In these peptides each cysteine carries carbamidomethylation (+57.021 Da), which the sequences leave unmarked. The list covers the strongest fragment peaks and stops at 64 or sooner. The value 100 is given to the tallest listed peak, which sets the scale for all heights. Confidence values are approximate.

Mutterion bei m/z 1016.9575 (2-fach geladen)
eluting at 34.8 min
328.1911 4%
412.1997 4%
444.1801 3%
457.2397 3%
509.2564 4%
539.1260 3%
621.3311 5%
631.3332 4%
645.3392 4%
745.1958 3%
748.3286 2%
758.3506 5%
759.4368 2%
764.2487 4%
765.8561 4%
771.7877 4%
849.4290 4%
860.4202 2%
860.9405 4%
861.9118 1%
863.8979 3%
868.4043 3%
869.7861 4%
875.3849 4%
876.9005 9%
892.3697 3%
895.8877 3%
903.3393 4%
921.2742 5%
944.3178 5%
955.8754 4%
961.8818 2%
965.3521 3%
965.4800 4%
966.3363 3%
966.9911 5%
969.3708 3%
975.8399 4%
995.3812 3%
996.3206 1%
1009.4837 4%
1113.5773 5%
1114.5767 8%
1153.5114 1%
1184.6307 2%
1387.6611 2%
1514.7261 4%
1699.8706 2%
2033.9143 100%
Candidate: not identified
Observed mass: 2031.900 Da

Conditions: organism=Caulobacter vibrioides NA1000. Sample details: strain: NA1000; medium: PYE. Digestion was done with trypsin. Note that the instrument was timsTOF Pro.